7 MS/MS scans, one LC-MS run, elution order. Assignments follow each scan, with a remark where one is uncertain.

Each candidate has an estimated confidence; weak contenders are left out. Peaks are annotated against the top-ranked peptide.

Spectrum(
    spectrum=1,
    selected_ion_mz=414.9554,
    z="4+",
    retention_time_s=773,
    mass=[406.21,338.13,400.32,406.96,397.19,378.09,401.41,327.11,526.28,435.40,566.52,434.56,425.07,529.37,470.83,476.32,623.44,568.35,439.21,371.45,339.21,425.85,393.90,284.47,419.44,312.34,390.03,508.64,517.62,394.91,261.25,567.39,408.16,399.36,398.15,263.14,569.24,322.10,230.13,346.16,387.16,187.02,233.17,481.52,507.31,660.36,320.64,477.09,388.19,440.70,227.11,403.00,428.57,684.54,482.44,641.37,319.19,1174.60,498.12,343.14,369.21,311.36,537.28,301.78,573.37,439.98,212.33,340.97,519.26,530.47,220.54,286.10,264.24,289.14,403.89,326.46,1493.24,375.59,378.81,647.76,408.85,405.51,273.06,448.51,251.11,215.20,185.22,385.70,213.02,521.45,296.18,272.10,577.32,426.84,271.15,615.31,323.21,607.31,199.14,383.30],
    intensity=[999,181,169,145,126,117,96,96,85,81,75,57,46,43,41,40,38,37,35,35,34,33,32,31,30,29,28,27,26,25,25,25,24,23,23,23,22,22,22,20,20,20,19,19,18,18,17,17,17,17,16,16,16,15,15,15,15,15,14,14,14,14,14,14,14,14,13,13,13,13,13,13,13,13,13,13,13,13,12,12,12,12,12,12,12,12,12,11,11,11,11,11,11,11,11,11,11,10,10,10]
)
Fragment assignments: b2 230.13 | b3 327.11 | y2 338.13 | b6^2 371.45 | b9^3 378.09 | b10^3 406.96 | b7^2 435.40 | y3 439.21 | b8^2 508.64 | y4 526.28 | b9^2 566.52
Assignment: TKPREEQFN[Deamidated]STYR (prob. 85%) / TKPREEQ[Deamidated]FNSTYR (prob. 10%)
Calculated monoisotopic mass: 1655.7903 Da; Precursor error: +1.3 ppm; Cleavages seen: 8 of 12; Precursor neutral mass: 1655.792 Da

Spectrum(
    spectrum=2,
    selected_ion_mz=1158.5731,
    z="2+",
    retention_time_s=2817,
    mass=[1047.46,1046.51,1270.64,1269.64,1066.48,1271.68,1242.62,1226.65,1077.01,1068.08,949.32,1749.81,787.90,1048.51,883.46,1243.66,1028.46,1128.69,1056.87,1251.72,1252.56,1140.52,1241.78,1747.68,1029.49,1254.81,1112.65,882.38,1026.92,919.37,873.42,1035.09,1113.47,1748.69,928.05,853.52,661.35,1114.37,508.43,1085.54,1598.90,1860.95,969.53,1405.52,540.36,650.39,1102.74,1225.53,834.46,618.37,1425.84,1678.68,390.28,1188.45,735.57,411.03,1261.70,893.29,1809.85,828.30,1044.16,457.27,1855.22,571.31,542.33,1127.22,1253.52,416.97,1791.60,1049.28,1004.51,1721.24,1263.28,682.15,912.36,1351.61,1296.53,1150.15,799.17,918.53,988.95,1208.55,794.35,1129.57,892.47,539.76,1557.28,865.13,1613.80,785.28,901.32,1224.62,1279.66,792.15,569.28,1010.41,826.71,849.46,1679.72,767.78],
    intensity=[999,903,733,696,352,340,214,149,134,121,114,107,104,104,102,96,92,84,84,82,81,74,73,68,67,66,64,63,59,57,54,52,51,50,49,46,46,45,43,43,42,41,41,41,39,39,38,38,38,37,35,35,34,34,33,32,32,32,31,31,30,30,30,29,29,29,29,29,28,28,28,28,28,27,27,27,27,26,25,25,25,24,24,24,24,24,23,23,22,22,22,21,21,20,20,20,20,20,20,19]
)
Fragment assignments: y4 508.43 | b5 569.28 | b7 794.35 | y7-18 834.46 | y8 949.32 | a9 or y9-18 1028.46 | y9 1046.51 | b10-17 1140.52 | y11-18 or a11 1242.62 | b11 1270.64 | b11 iso1 1271.68
Assignment: GQ[Deamidated]PREPQVYTLPPSQEEMTK (prob. 50%) / GQPREPQ[Deamidated]VYTLPPSQEEMTK (prob. 35%)
Precursor neutral mass: 2315.132 Da

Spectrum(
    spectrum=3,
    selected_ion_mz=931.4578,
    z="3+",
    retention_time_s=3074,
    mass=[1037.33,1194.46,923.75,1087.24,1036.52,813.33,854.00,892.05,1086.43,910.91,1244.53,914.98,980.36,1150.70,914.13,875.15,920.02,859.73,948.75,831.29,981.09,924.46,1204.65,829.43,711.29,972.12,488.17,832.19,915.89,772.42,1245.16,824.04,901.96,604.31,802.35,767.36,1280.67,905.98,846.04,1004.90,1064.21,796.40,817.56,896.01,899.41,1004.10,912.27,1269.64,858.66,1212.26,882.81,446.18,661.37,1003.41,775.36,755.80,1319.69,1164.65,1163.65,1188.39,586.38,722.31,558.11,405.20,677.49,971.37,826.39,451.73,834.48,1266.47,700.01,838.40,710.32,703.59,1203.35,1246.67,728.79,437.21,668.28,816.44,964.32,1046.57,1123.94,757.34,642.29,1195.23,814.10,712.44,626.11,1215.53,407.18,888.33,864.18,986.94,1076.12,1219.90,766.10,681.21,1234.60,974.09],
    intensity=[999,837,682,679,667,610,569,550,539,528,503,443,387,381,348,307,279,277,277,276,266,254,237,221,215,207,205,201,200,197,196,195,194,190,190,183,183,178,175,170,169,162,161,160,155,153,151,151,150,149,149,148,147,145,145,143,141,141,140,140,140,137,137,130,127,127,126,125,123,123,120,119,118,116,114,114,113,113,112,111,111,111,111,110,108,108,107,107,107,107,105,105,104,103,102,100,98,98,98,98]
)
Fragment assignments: none made
Assignment: no confident match
Precursor neutral mass: 2791.352 Da

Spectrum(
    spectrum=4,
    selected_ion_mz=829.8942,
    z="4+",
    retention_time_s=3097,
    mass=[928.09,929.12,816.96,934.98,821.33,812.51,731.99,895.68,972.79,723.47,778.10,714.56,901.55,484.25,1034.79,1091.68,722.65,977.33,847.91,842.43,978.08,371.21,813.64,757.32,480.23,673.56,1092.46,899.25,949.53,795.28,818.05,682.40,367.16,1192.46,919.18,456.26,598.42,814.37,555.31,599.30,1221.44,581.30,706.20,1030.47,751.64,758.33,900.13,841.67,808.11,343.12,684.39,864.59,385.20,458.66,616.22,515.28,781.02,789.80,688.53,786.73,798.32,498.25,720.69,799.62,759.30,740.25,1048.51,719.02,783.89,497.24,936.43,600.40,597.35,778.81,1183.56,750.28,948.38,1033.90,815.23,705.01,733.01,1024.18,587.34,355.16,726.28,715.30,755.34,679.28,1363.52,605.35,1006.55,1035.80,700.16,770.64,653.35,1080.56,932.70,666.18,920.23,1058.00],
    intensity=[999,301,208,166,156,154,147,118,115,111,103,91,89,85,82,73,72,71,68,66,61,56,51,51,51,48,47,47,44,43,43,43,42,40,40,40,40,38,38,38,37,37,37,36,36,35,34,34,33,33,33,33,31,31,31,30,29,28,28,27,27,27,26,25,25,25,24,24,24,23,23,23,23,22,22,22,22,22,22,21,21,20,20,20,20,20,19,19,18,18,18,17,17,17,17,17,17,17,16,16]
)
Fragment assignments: b5-18 497.24 | b5 515.28 | b6 616.22 | y12^2 714.56 | b14^2 731.99 | y17^2 928.09 | y26^3 934.98 | y27^3 972.79 | b10 1048.51 | y20^2 1091.68
Assignment: QTATLTC[Carbamidomethyl]TGNSN[Deamidated]IVGNQGAAWLQQ[Deamidated]HQGHPPK (prob. 45%) / QTATLTC[Carbamidomethyl]TGNSN[Deamidated]IVGNQGAAWLQQHQ[Deamidated]GHPPK (prob. 40%)
Precursor neutral mass: 3315.548 Da

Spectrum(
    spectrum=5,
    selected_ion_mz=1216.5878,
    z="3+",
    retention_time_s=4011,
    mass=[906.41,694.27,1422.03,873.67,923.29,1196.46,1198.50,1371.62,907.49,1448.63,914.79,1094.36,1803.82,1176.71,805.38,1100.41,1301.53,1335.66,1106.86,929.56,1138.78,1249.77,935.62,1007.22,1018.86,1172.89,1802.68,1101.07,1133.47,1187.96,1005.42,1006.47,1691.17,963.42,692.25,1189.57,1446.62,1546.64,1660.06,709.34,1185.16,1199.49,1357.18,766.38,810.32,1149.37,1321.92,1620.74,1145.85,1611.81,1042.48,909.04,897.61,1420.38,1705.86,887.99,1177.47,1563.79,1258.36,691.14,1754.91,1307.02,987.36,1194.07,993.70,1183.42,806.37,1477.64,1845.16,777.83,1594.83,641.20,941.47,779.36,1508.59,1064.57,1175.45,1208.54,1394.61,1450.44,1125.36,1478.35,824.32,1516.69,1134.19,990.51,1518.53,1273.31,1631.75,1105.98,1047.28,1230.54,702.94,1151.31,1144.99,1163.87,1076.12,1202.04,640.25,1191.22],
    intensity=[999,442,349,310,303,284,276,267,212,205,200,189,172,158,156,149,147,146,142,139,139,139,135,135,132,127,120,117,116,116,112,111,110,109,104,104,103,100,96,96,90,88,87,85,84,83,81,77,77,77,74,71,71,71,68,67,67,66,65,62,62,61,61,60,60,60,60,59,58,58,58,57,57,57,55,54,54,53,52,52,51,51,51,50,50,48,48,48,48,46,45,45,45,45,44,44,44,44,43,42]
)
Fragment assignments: b6 692.25 | y6 694.27 | b7 805.38 | b7 iso1 806.37 | b16^2 873.67 | y8 906.41 | y8 iso1 907.49 | b17^2 923.29 | y26^3 929.56 | b18-17^2 or b18-18^2 963.42 | b9 990.51 | y9 1005.42 | b21^2 1100.41 | y10 1133.47 | y11-18 1230.54 | y24^2 1301.53 | y12 1335.66 | b26^2 1371.62 | b27^2 1420.38 | y27^2 1422.03 | y13 1448.63 | b28^2 1477.64 | y14-17 1546.64 | y14 1563.79 | y30^2 1611.81 | y31^2 1660.06 | y16 1705.86 | y17 1802.68
Assignment: TLNPEHLGQGGVQ[Deamidated]REEVPAADLSDQVPDTESETK (prob. 45%) / TLNPEHLGQGGVQREEVPAADLSDQVPDTESETK selected as M+1 (prob. 35%) / TLNPEHLGQ[Deamidated]GGVQREEVPAADLSDQVPDTESETK (prob. 10%)
Precursor neutral mass: 3646.742 Da

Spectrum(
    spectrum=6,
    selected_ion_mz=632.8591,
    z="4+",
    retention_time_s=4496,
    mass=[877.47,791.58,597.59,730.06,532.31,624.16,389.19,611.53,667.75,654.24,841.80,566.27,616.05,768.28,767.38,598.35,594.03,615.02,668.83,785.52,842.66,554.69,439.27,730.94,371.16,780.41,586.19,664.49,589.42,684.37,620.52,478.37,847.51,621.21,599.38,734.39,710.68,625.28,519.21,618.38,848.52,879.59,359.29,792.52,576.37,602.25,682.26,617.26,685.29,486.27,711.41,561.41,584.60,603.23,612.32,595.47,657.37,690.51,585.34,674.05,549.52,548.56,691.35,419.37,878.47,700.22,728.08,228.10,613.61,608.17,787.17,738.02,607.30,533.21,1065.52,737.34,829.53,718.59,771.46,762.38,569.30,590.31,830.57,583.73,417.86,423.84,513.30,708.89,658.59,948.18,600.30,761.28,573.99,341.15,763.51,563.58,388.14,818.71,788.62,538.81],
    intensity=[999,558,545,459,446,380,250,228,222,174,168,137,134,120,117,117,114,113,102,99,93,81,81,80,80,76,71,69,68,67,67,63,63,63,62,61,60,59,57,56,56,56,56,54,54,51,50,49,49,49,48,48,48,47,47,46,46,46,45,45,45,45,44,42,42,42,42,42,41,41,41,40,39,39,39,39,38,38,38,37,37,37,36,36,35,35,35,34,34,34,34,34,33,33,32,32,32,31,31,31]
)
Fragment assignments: b3 228.10 | b4 341.15 | b5 478.37 | b10^2 554.69 | b11^2 611.53 | y11^2 654.24 | b12^2 667.75 | y18^3 730.06 | b21^3 or y20-18^3 785.52 | y20^3 or b15-18^2 791.58 | y14^2 841.80
Assignment: GVALHRPDVYLLPPAREQ[Deamidated]LNLR (prob. 45%) / GVALHRPDVYLLPPAREQLN[Deamidated]LR (prob. 40%) / GVALHRPDVYLLPPAREQLNLR selected as M+1 (prob. 10%)
Precursor neutral mass: 2527.407 Da

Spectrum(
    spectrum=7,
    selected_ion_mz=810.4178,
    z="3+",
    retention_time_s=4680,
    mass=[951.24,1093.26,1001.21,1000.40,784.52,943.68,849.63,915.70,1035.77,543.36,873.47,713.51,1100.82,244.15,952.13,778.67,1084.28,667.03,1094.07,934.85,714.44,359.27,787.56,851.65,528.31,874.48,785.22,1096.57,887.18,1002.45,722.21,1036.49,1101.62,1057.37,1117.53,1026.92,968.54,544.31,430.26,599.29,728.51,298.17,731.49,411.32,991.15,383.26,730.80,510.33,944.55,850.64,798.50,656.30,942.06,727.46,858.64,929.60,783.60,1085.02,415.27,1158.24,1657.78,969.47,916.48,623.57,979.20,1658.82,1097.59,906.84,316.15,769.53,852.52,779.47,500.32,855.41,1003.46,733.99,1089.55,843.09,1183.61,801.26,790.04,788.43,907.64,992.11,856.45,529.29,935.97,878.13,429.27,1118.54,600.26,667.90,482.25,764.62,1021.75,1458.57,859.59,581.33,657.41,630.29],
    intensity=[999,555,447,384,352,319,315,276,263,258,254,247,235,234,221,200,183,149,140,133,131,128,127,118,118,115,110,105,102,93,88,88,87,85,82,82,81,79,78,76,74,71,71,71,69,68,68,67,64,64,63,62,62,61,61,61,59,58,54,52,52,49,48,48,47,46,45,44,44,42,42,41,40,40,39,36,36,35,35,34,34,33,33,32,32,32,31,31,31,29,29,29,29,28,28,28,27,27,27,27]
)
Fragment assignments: y2 244.15 | b3-18 298.17 | b3 316.15 | y3 359.27 | b4-18 411.32 | b4 429.27 | y4 430.26 | a5 500.32 | b5-18 510.33 | b5 528.31 | b5 iso1 529.29 | y5 543.36 | y5 iso1 544.31 | b6-18 581.33 | b6 599.29 | b6 iso1 600.26 | y11^2 623.57 | y12^2 667.03 | y7 713.51 | y7 iso1 714.44 | b7 727.46 | y13^2 730.80 | b14^2 or y14-18^2 778.67 | y14^2 787.56 | b15-18^2 849.63 | y15^2 851.65 | b15^2 858.64 | y8 873.47 | y8 iso1 874.48 | b16^2 887.18 | y16^2 915.70 | b17^2 943.68 | y17^2 951.24 | b9 968.54 | b9 iso1 969.47 | y18^2 or b18^2 1000.40 | b19^2 1035.77 | y19^2 1057.37 | b20-18^2 1084.28 | b20^2 1093.26 | b10 1096.57 | b10 iso1 1097.59 | y20^2 1100.82 | y10 1117.53 | y10 iso1 1118.54 | y21^2 1158.24 | b11 1183.61
Assignment: LDSLVAQQLQSKN[Deamidated]EC[Carbamidomethyl]GILADPK selected as M+1 (prob. 50%) / LDSLVAQQ[Deamidated]LQSKN[Deamidated]EC[Carbamidomethyl]GILADPK (prob. 15%) / LDSLVAQ[Deamidated]QLQSKN[Deamidated]EC[Carbamidomethyl]GILADPK (prob. 15%) / LDSLVAQQLQ[Deamidated]SKN[Deamidated]EC[Carbamidomethyl]GILADPK (prob. 5%)
Precursor neutral mass: 2428.232 Da (M+1 peak)

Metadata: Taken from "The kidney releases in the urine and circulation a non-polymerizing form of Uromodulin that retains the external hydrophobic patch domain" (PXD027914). Species of origin: Homo sapiens. Conditions of this sample: method: Orbitrap Fusion Lumos, trypsin digest, CID. Proteolytic enzyme: trypsin. For these spectra the fragmentation method was CID. Fragment tolerance: 0.5 m/z.